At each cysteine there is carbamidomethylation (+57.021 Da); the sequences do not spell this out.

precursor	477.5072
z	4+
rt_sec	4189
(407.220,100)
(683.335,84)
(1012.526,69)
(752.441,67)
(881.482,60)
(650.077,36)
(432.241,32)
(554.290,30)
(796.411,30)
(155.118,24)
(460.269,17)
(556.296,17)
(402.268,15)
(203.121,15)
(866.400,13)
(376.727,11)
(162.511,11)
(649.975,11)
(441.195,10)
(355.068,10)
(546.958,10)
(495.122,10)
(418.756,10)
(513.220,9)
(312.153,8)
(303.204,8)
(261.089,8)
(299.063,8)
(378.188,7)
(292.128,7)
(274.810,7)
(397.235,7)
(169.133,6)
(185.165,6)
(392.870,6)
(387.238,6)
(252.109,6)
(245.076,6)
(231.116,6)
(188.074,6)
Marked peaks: y3+ +GVK (303.204) | y4+ +V (402.268) | y8+ (752.441) | y8++ (376.727) | y9+ +E (881.482) | y10+ +M (1012.526) | y11++ +V (556.296) | b5+ (554.290) | b6+ +E (683.335) | b7+ +I (796.411) | y9-H2O++ (432.241) | internal VM-CO (203.121) | internal VM (231.116) | internal DE (245.076) | internal GGH (252.109) | internal ME (261.089) | internal PVD (312.153) | internal PVDE (441.195)
First choice: NKPVDEIVMEGGHVVGVK
Assignment confidence: probable, 90%
Formula: C83H139N23O26S; Theoretical neutral mass: 1905.9982 Da; Mass error: +0.8 ppm; Bonds covered: 8 of 17; Neutral mass: 1906.000 Da

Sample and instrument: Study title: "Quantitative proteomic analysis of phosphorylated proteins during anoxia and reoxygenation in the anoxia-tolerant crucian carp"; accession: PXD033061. Species: Carassius carassius. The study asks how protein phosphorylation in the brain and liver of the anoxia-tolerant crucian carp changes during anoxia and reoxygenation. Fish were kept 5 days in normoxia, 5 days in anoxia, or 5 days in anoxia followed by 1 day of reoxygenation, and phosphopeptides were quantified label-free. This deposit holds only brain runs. Proteins were subjected to digestion with trypsin. Data were collected on Q Exactive.